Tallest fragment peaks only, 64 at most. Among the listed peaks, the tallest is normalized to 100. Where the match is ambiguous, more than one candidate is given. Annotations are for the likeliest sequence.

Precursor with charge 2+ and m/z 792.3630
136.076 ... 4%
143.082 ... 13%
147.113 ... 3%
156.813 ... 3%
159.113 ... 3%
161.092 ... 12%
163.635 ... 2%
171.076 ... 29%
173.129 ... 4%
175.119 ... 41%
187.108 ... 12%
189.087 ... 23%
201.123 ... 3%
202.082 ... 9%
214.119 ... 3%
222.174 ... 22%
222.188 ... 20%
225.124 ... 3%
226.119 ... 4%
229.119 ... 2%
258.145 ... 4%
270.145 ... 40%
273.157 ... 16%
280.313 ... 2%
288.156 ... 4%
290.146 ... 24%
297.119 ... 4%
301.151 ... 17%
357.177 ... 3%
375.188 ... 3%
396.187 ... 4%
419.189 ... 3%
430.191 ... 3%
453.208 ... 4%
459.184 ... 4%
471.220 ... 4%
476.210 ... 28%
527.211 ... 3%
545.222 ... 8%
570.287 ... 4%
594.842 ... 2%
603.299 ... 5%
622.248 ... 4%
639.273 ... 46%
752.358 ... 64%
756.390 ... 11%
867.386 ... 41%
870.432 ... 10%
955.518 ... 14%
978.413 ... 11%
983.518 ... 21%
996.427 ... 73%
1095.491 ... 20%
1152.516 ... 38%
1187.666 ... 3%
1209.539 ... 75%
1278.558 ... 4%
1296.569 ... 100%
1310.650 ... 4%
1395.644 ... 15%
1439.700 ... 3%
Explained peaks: [(1296.569, "y12"), (1209.539, "y11"), (996.427, "y8"), (752.358, "y6"), (639.273, "y5"), (175.119, "y1"), (867.386, "y7"), (270.145, "b3-H2O"), (1152.516, "y10"), (171.076, "b2-H2O"), (476.210, "y4"), (290.146, "y2"), (189.087, "b2"), (1095.491, "y9"), (301.151, "int. VSGG"), (1395.644, "y13"), (161.092, "a2"), (187.108, "int. VS"), (978.413, "y8-H2O"), (202.082, "int. SGG"), (622.248, "y5-NH3"), (1278.558, "y12-H2O"), (173.129, "int. TV-CO"), (459.184, "y4-NH3"), (471.220, "b6-H2O"), (288.156, "b3"), (570.287, "b7-H2O"), (136.076, "Imm-Y"), (357.177, "b4-H2O"), (419.189, "y3"), (375.188, "b4"), (201.123, "int. TV"), (159.113, "int. VS-CO"), (214.119, "int. GGV"), (229.119, "int. VE")]
Best candidate: STVSGGVEDIYGEDR
How sure: 99%
Molecular formula: C65H102N18O28
Monoisotopic mass: 1582.7111 Da
Explained intensity: 80%
Bonds covered: 13 of 14
From protein: Malic enzyme (KK1_016168, A0A151T3P8)
Protein's organism: Cajanus cajan
Neutral mass: 1582.711 Da
Order taken from the database: S1-T2

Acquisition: Species of origin: Cajanus cajan. Sample details: material: leaf. Proteolytic enzyme: trypsin. For these measurements the instrument was Q Exactive HF.